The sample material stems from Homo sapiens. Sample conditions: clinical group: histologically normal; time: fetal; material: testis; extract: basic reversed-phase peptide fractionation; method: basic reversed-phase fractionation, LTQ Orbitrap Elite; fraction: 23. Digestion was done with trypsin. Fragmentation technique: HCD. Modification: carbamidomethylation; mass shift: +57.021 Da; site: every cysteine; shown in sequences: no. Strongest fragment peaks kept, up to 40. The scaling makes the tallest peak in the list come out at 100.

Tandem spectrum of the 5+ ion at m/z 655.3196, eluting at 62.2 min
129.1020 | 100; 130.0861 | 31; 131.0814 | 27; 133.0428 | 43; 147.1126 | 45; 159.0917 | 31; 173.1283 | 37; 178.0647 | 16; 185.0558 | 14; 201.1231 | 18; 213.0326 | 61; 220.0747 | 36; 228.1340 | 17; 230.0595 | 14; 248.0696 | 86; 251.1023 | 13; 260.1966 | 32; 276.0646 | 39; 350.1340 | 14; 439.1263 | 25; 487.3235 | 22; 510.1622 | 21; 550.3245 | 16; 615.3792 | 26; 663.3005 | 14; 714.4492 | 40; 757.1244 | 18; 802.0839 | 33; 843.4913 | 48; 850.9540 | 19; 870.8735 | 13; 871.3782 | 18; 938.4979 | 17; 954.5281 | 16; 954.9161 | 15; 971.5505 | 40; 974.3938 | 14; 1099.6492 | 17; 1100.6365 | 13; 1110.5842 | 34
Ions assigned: 147.1126 y1, 260.1966 y2, 487.3235 y4, 615.3792 y5, 714.4492 y6, 843.4913 y7, 971.5505 y8, 1099.6492 y9, 550.3245 y9²⁺, 850.9540 y14²⁺, 248.0696 b2, 129.1020 y1-H2O, 130.0861 y1-NH3, 954.5281 y8-NH3, 230.0595 b2-H2O, 870.8735 b14-H2O²⁺, 220.0747 a2, 228.1340 int(VQ), 276.0646 int(CD), 350.1340 int(DYA), 439.1263 int(CDY), 510.1622 int(CDYA), 133.0428 immonium C(cam), 159.0917 immonium W, 871.3782 b14-H2O²⁺ iso1
Top hit: SCCDYALHVDITHWNDSVKQEVQNLIK, very likely
PTMs: only the fixed ones
Precursor error: +6.9 ppm
Share of listed intensity explained: 70%
Bond coverage: 10 of 26
Source protein: Dihydropyrimidinase-related protein 3 (DPYSL3, Q14195)
Protein's organism: Homo sapiens
Order not shown by the fragments: S1-C2, C3-H13, W14-V18, N24-L25